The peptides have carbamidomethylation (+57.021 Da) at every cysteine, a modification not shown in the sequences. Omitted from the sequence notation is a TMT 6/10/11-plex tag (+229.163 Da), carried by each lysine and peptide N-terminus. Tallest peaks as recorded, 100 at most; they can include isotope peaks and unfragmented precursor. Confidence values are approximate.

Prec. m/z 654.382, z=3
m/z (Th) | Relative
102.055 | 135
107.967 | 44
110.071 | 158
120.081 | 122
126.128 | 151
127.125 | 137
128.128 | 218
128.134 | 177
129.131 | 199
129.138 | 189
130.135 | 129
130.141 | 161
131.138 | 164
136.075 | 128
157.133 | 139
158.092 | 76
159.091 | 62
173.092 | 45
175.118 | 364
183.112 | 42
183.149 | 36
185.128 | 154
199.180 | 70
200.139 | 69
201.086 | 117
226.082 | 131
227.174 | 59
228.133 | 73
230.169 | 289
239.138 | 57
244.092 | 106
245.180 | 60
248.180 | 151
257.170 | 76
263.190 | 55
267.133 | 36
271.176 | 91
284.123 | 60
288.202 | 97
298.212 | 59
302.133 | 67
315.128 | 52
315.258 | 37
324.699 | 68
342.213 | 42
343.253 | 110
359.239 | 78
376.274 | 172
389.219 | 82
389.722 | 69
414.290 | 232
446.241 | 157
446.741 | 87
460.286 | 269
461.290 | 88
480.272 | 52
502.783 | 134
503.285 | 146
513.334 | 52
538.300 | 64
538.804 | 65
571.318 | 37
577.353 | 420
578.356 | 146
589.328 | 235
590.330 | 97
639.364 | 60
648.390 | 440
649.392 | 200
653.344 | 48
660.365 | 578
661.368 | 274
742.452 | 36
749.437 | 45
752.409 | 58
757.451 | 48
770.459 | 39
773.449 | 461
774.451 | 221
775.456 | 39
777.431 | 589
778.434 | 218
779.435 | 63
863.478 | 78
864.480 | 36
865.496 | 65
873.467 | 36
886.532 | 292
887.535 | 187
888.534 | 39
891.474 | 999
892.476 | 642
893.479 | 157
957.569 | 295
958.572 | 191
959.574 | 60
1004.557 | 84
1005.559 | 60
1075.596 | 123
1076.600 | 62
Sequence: LAYAENIALLAETALR
Assignment confidence: good, 90%
Not ruled out: none in contention
Molecular formula: C86[13C]4H150N21[15N]O26; Bonds covered: 15 of 15; From protein: Phosphoinositide 3-kinase regulatory subunit 4 (Pik3r4, Q8VD65); Protein positions: 480-495; Taxon: Mus musculus; Neutral mass: 1960.124 Da
Fragment matches:
- y1+, 175.118
- y2+, 288.202
- y3+, 359.239
- y4+, 460.286
- y5+, 589.328
- y6+, 660.365
- y7+, 773.449
- y8+, 886.532
- y9+, 957.569
- b1+, 343.253
- b2+, 414.290
- b3+, 577.353
- b4+, 648.390
- b5+, 777.431
- b6+, 891.474
- b7+, 1004.557
- b8+, 1075.596
- y1-NH3+, 158.092
- y2-NH3+, 271.176
- y3-NH3+, 342.213
- y5-H2O+, 571.318
- b6-H2O+, 873.467
- a1+, 315.258
- a5+, 749.437
- a6+, 863.478
- int. IA-CO, 157.133
- int. TA, 173.092
- int. IA, 185.128
- int. LL-CO, 199.180
- int. NI-CO, 200.139
- int. AE, 201.086
- int. EN-H2O, 226.082
- int. LL, 227.174
- int. NI, 228.133
- int. EN, 244.092
- int. AET-H2O, 284.123
- int. IAL, 298.212
- int. AET, 302.133
- int. AEN, 315.128
- immonium E, 102.055
- immonium Y, 136.075
- tag ion, 230.169
- reporter, 126.128
- reporter, 127.125
- reporter, 128.128
- reporter, 128.134
- reporter, 129.131
- reporter, 129.138
- reporter, 130.135
- reporter, 130.141
- reporter, 131.138
- y4+ 13C, 461.290
- b3+ 13C, 578.356
- y5+ 13C, 590.330
- b4+ 13C, 649.392
- y6+ 13C, 661.368
- y7+ 13C, 774.451
- y7+ 13C2, 775.456
- b5+ 13C, 778.434
- b5+ 13C2, 779.435
- a6+ 13C, 864.480
- y8+ 13C, 887.535
- y8+ 13C2, 888.534
- b6+ 13C, 892.476
- b6+ 13C2, 893.479
- y9+ 13C, 958.572
- y9+ 13C2, 959.574
- b7+ 13C, 1005.559
- b8+ 13C, 1076.600

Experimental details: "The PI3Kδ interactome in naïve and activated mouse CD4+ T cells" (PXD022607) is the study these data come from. Sample species: Mus musculus. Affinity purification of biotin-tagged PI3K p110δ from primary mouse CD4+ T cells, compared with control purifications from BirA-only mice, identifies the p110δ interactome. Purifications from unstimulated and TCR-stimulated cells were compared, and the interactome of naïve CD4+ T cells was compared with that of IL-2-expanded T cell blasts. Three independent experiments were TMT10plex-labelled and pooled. Experimental condition: material: CD4+ T cell blasts; extract: streptavidin affinity purification; mixed: p110δ-AviTag vs control pull-down, unstimulated vs TCR-stimulated. Proteolysis: trypsin. Instrument: Q Exactive Plus (fragmentation by HCD).